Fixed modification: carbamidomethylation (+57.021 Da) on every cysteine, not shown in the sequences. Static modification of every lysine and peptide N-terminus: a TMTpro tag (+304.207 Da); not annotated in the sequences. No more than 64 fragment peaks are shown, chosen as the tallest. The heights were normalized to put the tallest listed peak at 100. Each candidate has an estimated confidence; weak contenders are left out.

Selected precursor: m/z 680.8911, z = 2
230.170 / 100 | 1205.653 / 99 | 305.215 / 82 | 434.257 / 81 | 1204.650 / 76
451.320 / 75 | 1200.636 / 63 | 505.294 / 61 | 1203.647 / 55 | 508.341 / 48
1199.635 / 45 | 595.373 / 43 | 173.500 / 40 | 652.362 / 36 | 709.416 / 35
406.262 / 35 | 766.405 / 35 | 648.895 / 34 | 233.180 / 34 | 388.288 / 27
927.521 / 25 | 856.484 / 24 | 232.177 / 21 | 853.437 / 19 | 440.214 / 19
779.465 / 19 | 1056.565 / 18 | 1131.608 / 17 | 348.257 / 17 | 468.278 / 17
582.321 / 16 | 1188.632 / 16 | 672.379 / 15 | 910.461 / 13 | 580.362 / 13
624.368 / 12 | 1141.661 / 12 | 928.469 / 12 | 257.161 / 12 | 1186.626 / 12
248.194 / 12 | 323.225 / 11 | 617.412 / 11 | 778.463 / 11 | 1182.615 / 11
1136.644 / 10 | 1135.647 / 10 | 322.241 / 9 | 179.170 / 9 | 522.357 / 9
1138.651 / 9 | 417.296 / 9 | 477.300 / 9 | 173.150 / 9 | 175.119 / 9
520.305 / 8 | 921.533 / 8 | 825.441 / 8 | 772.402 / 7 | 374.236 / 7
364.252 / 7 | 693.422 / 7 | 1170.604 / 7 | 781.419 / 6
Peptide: EAFNSGK
Reliability: 0.99
Calculated monoisotopic mass: 1359.7644 Da; Matched intensity: 40%; Backbone bonds with an ion: 6 of 6; Protein's organism: Rattus norvegicus; Residues whose order the peaks leave open: none
Assigned peaks:
451.32: y1
508.34: y2
595.37: y3
709.42: y4
856.48: y5
927.52: y6
434.26: b1
505.29: b2
652.36: b3
766.41: b4
853.44: b5
910.46: b6
406.26: a1
477.30: a2
624.37: a3
825.44: a5
672.38: p-NH3++
305.22: tag ion

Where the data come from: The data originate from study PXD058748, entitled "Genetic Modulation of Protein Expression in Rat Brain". The sample material stems from Rattus norvegicus. Conditions of this sample: material: whole brain. The digesting enzyme was trypsin. Fragmentation by HCD; spectra measured on Orbitrap Fusion.